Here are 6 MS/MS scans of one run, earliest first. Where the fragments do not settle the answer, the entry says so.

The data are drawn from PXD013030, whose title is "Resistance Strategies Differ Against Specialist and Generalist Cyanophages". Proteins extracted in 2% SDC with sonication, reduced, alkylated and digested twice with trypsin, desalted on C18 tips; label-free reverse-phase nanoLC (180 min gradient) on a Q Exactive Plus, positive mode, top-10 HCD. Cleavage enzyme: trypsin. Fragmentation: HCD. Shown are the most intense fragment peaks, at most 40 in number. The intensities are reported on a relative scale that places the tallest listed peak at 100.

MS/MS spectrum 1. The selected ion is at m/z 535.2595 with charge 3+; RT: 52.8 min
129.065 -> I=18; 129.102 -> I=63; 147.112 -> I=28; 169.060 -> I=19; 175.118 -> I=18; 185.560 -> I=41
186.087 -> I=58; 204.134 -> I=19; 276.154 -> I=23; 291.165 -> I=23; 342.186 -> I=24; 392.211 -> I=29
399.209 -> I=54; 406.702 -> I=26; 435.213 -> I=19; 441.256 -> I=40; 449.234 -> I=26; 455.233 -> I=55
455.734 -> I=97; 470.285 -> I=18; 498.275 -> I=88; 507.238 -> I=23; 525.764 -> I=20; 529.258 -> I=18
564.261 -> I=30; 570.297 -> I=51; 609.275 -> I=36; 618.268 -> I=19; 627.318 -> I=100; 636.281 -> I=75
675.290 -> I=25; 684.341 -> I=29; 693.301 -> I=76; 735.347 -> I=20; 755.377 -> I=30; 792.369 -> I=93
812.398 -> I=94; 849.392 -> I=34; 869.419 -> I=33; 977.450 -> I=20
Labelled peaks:
ion	m/z
y1 +K	147.112
y4 +GTS	392.211
y5 +D	507.238
y6 +E	636.281
y7 +V	735.347
y8 +G	792.369
y10 +GQ	977.450
b3 +(cam)-RGQ	399.209
b4 +V	498.275
b5 +E	627.318
b6 +G	684.341
b7 +Q	812.398
b7++	406.702
b8 +G	869.419
b8++	435.213
y1-H2O	129.102
y6-H2O	618.268
a4	470.285
prec-H2O+++	529.258
int. GQ	186.087
Sequences that fit:
1) (cam)-RGQVEGQGVEDGTSK - 50%
2) anything else - 50%
Observed mass: 1602.757 Da

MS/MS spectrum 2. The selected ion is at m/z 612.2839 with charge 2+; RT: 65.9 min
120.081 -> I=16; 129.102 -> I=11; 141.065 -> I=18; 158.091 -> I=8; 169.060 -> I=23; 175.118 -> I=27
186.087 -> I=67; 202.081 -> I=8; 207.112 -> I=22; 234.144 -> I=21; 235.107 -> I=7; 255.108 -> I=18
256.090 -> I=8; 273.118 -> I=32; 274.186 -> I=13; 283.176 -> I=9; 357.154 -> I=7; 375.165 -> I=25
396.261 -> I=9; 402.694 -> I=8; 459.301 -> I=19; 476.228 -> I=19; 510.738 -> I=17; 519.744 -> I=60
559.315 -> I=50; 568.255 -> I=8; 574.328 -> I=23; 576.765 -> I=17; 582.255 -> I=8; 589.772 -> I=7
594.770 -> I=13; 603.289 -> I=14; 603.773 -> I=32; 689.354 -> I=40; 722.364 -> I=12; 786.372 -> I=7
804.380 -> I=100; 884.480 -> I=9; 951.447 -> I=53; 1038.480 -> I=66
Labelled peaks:
ion	m/z
y1 +R	175.118
y2 +V	274.186
y3 +K(cam)	459.301
y4 +D	574.328
y5 +D	689.354
y6 +D	804.380
y6++	402.694
y7 +F	951.447
y7++	476.228
y8 +S	1038.480
y8++	519.744
y9++ +N	576.765
b2 +AN	186.087
b3 +S	273.118
y6-H2O	786.372
y8-H2O++	510.738
y9-NH3++	568.255
b2-NH3	169.060
b3-H2O	255.108
b3-NH3	256.090
a2	158.091
prec-NH3++	603.773
int. NS	202.081
int. SF-CO	207.112
int. SF	235.107
Imm-F	120.081
Sequences that fit:
1) ANSFDDDK(cam)VR - 75%
2) anything else - 25%
Observed mass: 1222.553 Da

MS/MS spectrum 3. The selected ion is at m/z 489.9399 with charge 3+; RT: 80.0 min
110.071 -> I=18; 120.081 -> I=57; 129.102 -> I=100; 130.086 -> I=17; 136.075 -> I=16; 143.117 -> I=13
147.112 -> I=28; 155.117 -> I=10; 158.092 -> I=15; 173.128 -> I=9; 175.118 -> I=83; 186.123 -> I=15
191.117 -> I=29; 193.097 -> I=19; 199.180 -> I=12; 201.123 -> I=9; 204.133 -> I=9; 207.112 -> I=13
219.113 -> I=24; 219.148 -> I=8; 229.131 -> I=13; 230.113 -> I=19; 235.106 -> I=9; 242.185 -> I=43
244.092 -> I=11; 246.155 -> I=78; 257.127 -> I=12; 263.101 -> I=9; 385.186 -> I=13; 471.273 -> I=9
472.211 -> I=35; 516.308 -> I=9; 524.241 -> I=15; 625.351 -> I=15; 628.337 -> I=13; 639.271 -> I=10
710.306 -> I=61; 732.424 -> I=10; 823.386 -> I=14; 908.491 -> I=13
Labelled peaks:
ion	m/z
y1 +K	147.112
y6	516.308
y10	908.491
y13++ +GVK(cam)	625.351
b2 +AF	219.113
y1-H2O	129.102
y1-NH3	130.086
y2-NH3	201.123
a2	191.117
Imm-H	110.071
Imm-F	120.081
Sequences that fit:
1) AFGVK(cam)PTGHAGLGAK - 35%
2) anything else - 65%
Observed mass: 1466.798 Da

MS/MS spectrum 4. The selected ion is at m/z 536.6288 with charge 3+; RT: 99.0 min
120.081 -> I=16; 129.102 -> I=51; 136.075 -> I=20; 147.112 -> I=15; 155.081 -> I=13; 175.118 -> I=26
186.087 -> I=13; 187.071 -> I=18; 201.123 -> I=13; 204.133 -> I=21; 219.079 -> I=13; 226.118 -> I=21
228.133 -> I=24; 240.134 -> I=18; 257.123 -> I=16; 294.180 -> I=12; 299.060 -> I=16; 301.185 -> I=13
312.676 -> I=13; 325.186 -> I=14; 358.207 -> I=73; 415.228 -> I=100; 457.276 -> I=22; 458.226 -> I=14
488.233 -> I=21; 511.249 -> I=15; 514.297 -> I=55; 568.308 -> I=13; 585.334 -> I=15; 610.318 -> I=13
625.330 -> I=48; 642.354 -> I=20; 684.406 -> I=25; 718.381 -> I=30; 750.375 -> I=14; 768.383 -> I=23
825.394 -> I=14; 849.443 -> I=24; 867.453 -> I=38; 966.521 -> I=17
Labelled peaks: nothing assigned
Sequences that fit: unknown
Observed mass: 1606.865 Da

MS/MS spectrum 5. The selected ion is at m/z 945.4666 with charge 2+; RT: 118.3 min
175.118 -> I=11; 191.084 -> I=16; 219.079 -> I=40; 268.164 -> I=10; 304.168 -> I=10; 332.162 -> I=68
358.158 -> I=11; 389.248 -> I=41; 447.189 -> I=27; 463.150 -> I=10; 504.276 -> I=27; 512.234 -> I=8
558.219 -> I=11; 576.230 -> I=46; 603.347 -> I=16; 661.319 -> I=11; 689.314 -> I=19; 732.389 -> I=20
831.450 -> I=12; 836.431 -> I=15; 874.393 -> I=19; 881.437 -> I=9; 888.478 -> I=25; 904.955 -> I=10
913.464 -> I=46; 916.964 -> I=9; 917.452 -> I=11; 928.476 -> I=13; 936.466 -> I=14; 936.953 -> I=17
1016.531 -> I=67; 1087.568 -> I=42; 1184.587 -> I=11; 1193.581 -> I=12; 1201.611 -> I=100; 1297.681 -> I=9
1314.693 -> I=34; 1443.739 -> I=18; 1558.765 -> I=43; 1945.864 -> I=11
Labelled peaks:
ion	m/z
y3 +GK(cam)K	389.248
y4 +D	504.276
y5 +V	603.347
y6 +E	732.389
y7 +V	831.450
y8 +G	888.478
y10 +AG	1016.531
y11 +A	1087.568
y12 +N	1201.611
y13 +I	1314.693
y14 +E	1443.739
y15 +D	1558.765
y16++ +I	836.431
b2 +M(ox)A	219.079
b3 +I	332.162
b4 +D	447.189
b5 +E	576.230
b6 +I	689.314
b8 +NA	874.393
y9-NH3	928.476
y12-NH3	1184.587
b3-CH4SO	268.164
b5-CH4SO	512.234
b5-H2O	558.219
b9-CH4SO	881.437
a2	191.084
a3	304.168
a6	661.319
prec-CH4SO++	913.464
prec-H2O++	936.466
prec-NH3++	936.953
int. IDE	358.158
Sequences that fit:
1) M(ox)AIDEINAAGGVEVDGK(cam)K - 70%
2) anything else - 30%
Observed mass: 1888.919 Da

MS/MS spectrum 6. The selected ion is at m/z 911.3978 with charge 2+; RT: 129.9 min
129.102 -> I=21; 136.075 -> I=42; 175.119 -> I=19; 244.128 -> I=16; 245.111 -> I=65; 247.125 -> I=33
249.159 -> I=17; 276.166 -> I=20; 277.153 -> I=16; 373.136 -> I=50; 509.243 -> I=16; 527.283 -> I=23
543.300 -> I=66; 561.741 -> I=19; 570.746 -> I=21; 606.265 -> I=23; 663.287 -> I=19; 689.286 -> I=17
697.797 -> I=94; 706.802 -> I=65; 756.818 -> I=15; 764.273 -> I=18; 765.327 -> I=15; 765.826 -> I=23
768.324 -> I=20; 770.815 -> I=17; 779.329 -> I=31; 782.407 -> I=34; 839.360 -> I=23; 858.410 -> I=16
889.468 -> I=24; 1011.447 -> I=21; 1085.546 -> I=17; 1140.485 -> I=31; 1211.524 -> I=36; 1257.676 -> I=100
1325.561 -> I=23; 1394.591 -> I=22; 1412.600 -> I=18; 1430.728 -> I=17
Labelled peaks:
ion	m/z
y2 +ID	247.125
b5	509.243
b8 +SGD	768.324
b9 +A	839.360
b11 +AT	1011.447
b12 +E	1140.485
b12++	570.746
b13 +A	1211.524
b13++	606.265
b14 +N	1325.561
b14++	663.287
b15 +S	1412.600
b15++	706.802
b12-H2O++	561.741
b15-H2O	1394.591
b15-H2O++	697.797
b16-H2O++	779.329
int. AAT	244.128
int. YI-CO	249.159
int. YI	277.153
Imm-Y	136.075
Sequences that fit:
1) SNHGLSGDAATEANSYID - 99%
Matched intensity: 51%
Bonds covered: 9 of 17
Observed mass: 1820.781 Da
Residues whose order the peaks leave open: S1-L5, S6-D8, A10-T11, I17-D18